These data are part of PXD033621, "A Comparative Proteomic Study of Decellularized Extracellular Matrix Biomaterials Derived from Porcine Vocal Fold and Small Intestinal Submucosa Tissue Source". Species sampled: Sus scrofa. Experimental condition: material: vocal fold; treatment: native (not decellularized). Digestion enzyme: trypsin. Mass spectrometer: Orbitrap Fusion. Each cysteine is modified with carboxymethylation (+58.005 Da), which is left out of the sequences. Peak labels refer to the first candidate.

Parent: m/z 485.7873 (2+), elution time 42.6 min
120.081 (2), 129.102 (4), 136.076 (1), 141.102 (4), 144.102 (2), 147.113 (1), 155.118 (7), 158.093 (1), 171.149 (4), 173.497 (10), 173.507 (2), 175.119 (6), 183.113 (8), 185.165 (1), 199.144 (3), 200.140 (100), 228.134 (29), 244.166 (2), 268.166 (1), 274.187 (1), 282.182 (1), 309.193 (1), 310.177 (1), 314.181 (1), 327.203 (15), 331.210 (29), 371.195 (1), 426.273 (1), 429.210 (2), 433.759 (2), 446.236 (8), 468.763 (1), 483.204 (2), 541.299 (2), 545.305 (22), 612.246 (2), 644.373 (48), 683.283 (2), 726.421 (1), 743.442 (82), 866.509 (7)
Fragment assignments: 175.119 = y1; 274.187 = y2; 331.210 = y3; 446.236 = y4; 545.305 = y5; 644.373 = y6; 743.442 = y7; 228.134 = b2; 327.203 = b3; 426.273 = b4; 158.093 = y1-NH3; 314.181 = y3-NH3; 429.210 = y4-NH3; 726.421 = y7-NH3; 309.193 = b3-H2O; 310.177 = b3-NH3; 200.140 = a2; 171.149 = VV-CO internal; 199.144 = VV internal; 371.195 = VVDG internal
Putative IDs:
* NIVVVDGVR (0.99)
Mods: none; Molecular formula: C42H75N13O13; Calculated mass: 969.5607 Da; Mass error: -0.7 ppm; Intensity explained: 84%; Bonds covered: 7 of 8; Measured neutral mass: 969.560 Da; Order not fixed by the main ion series: N1-I2